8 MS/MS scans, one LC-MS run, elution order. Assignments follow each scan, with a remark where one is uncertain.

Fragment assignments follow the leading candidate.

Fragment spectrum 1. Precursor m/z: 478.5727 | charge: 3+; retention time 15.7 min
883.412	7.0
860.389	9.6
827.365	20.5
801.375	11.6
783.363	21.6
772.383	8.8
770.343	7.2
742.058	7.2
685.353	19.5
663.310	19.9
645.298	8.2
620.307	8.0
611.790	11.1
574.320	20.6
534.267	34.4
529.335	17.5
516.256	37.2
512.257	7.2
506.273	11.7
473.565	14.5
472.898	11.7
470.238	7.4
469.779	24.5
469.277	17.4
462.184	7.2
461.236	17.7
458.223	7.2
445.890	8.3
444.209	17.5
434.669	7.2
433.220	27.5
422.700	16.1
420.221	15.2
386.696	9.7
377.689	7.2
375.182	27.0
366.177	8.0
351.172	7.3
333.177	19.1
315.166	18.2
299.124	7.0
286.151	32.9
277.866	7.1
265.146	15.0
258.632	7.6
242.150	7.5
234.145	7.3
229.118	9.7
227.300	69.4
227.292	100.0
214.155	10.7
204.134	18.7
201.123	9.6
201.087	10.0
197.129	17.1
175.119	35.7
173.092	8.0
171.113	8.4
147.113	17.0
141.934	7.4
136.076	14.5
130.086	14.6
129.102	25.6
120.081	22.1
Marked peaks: -
Best candidate: unknown
Precursor neutral mass: 1432.696 Da

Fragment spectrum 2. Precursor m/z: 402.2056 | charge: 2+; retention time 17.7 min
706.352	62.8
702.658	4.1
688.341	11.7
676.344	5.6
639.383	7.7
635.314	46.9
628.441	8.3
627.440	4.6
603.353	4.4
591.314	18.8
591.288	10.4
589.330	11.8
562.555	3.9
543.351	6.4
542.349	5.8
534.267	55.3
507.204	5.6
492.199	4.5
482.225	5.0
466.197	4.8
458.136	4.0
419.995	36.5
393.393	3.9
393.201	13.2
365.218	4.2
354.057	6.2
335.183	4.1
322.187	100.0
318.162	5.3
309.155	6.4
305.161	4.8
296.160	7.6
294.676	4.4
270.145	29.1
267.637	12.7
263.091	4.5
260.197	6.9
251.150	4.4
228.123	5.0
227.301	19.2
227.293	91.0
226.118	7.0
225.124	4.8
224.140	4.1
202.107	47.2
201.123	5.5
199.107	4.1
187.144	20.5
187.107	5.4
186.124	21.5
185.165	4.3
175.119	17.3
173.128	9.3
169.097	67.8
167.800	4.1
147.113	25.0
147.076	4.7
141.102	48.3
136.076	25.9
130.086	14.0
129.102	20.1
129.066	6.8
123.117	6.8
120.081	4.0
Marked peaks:
ion	m/z
y1+	175.119
y2+	322.187
y4+	534.267
y4++	267.637
y5+	635.314
y5++	318.162
y6+	706.352
b2+	169.097
b3+	270.145
b5+	482.225
y2-NH3+	305.161
y5-H2O++	309.155
y6-H2O+	688.341
a2+	141.102
precursor-H2O++	393.201
internal TP	199.107
imm. F	120.081
Best candidate: PATPDFR
Certainty: 0.95
Molecular formula: C36H54N10O11 | Precursor neutral mass: 802.397 Da | Order taken from the database: P4-D5

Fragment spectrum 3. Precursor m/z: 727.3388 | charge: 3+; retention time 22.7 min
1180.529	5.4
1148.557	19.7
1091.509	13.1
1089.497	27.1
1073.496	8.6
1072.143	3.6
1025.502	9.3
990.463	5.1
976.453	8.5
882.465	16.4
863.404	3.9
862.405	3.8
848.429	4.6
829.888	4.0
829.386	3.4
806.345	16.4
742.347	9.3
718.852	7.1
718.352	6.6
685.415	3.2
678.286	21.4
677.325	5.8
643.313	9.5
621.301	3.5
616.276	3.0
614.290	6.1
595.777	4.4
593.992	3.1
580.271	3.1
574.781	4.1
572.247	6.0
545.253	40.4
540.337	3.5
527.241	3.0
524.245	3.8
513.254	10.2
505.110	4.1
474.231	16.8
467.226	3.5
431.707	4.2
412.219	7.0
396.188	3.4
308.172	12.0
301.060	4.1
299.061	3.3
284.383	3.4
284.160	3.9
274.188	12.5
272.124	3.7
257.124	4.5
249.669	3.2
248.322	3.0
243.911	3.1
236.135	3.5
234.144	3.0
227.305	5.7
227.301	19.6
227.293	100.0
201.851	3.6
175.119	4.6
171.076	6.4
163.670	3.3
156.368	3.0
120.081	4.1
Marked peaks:
ion	m/z
y1+	175.119
y4+	474.231
y6+	678.286
y7+	806.345
y9+	976.453
y10+	1089.497
y10++	545.253
y11++	595.777
b4+	257.124
b6+	467.226
b7+	524.245
b8+	621.301
b11+	862.405
b13+	990.463
b14+	1091.509
y6-CH4SO+	614.290
y7-CH4SO+	742.347
y10-CH4SO+	1025.502
y10-CH4SO++	513.254
b14-H2O+	1073.496
internal GTP(+15.99)	272.124
internal P(+15.99)GL	284.160
internal P(+15.99)GLQ	412.219
internal P(+15.99)GLQGM(+15.99)	616.276
b11+ isotope	863.404
Best candidate: GAAGPP(+15.99)GPP(+15.99)GAAGTP(+15.99)GLQGM(+15.99)P(+15.99)GER
Certainty: 0.70
Alternatives: something unlisted, probability 0.30
Precursor neutral mass: 2178.995 Da

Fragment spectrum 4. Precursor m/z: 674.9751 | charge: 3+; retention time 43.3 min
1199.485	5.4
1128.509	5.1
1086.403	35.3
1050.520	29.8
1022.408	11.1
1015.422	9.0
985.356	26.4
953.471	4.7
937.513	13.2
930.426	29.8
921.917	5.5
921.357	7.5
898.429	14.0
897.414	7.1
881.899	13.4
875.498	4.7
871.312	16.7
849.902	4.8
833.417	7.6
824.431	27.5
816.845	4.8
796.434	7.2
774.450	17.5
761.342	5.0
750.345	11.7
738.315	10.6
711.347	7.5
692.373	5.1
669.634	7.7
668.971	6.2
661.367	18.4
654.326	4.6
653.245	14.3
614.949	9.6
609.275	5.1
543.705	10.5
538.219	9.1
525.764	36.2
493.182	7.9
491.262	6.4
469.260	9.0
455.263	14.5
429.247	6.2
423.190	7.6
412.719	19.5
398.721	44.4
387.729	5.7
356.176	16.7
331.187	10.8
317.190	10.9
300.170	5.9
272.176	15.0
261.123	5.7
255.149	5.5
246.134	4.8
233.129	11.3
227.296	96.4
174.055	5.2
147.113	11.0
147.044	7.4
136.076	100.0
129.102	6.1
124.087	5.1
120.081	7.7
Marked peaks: -
Best candidate: unassigned
Precursor neutral mass: 2021.903 Da

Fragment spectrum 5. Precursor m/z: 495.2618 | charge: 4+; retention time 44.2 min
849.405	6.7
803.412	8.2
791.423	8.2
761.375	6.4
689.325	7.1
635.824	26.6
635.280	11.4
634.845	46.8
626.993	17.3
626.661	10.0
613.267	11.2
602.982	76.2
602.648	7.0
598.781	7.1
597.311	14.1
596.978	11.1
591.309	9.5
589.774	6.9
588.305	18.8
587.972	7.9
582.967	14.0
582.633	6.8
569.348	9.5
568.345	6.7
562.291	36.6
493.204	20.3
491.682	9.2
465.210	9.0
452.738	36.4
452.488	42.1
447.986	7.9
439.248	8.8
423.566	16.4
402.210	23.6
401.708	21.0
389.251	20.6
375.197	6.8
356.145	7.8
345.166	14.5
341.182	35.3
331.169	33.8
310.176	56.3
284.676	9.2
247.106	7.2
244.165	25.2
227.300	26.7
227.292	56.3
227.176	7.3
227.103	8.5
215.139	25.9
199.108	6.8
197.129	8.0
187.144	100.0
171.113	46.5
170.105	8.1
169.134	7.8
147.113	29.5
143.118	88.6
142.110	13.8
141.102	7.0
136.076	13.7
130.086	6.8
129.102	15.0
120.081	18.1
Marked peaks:
ion	m/z
y1+	147.113
y2+	244.165
y5+	568.345
y5++	284.676
y14++	791.423
y16++++	452.738
y17+++	626.993
b2+	171.113
y1-H2O+	129.102
y1-NH3+	130.086
y3-NH3+	341.182
a2+	143.118
Best candidate: VAPEEHPTLLTEAPLNPK + a sodium ion in place of a proton (+21.982 Da) (site open)
Certainty: 0.40
Alternatives: something unlisted, probability 0.60
Precursor neutral mass: 1977.018 Da

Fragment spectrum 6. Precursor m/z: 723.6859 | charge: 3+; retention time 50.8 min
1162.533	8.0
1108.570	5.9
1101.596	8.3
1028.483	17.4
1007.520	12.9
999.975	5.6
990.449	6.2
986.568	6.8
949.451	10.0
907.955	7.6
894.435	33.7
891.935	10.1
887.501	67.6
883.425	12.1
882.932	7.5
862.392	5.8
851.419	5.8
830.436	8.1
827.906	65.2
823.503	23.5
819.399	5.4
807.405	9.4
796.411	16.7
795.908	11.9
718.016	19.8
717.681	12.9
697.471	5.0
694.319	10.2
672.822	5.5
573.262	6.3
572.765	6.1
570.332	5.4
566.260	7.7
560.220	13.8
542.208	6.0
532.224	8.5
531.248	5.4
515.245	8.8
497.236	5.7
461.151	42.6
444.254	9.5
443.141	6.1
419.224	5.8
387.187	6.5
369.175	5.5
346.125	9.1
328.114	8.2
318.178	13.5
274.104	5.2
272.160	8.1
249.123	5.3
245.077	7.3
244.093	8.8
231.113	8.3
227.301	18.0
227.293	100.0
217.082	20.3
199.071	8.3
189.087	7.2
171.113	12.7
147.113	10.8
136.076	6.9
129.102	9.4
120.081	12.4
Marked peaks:
ion	m/z
y1+	147.113
y4+	419.224
y5+	566.260
y6+	694.319
y7+	807.405
y8+	894.435
y9+	1007.520
y10+	1108.570
y15++	827.906
y16++	891.935
y17++	949.451
y18++	999.975
y19++	1028.483
b2+	171.113
b3+	272.160
b4+	387.187
b5+	515.245
b8+	862.392
b9+	990.449
b11+	1162.533
y1-H2O+	129.102
y8-CH4SO+	830.436
y15-CH4SO++	795.908
y15-NH3++	819.399
y16-H2O++	882.932
y16-NH3++	883.425
b4-H2O+	369.175
b5-H2O+	497.236
precursor-H2O+++	717.681
precursor-NH3+++	718.016
internal GTD	274.104
y15-CH4SO++ isotope	796.411
Best candidate: LGTDQPLDQATISLQM(+15.99)GTNK, carrying a sodium ion in place of a proton (+21.982 Da) at an undetermined site
Certainty: 0.90
Precursor neutral mass: 2168.036 Da

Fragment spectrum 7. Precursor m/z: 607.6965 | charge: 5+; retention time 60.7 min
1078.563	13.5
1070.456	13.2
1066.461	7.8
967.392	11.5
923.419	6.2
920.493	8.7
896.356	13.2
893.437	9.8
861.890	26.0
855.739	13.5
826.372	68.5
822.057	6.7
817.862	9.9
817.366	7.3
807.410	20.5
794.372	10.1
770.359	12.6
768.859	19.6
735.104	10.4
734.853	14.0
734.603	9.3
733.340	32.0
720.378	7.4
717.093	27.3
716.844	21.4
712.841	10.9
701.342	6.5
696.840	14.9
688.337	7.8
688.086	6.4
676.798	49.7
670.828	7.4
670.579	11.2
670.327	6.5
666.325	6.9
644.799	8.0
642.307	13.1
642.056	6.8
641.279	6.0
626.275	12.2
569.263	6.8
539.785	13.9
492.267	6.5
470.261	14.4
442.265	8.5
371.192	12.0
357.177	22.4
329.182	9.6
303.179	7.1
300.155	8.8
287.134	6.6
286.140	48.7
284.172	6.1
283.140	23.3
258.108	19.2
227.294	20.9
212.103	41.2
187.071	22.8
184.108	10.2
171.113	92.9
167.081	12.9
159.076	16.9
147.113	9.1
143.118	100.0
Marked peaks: -
Best candidate: not identified
Precursor neutral mass: 3033.446 Da

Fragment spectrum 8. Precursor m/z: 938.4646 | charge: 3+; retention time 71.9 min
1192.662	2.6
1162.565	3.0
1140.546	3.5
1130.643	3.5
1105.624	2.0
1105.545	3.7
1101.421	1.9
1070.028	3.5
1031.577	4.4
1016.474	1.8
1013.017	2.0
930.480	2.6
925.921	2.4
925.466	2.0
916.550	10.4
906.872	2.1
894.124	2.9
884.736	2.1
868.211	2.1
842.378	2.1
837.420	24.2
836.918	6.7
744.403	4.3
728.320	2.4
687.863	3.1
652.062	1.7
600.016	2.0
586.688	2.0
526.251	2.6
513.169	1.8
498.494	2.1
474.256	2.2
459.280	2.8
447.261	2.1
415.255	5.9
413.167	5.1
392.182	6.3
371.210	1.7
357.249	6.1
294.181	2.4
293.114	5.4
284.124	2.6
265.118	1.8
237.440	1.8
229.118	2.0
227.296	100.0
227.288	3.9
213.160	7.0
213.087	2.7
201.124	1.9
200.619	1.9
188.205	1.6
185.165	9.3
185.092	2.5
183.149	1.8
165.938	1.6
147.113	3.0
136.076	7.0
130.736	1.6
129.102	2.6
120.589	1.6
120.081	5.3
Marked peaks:
ion	m/z
y1+	147.113
y3+	357.249
y8+	916.550
y9+	1031.577
y10+	1130.643
y13++	744.403
y19++	1070.028
y20++	1105.545
y21++	1162.565
b2+	213.160
y1-H2O+	129.102
y5-H2O++	294.181
a2+	185.165
imm. F	120.081
imm. Y	136.076
Best candidate: IVYNNADGTEINEVEVDPITTFPLK plus a sodium ion in place of a proton (+21.982 Da), site not determined
Certainty: 0.40
Alternatives: something unlisted, probability 0.60
Precursor neutral mass: 2812.372 Da

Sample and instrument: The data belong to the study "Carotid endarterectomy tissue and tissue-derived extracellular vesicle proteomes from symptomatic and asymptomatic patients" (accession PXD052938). The analysed material came from Homo sapiens. Tissue was pulverised and extracted in RIPA buffer. EVs were isolated by collagenase digestion, size exclusion chromatography and density gradient ultracentrifugation. Digestion used the PreOmics iST kit (Lys-C/trypsin). Label-free LC-MS/MS was run on an Orbitrap Exploris 480. Proteolysis: trypsin. Recorded with HCD fragmentation (instrument: Orbitrap Exploris 480).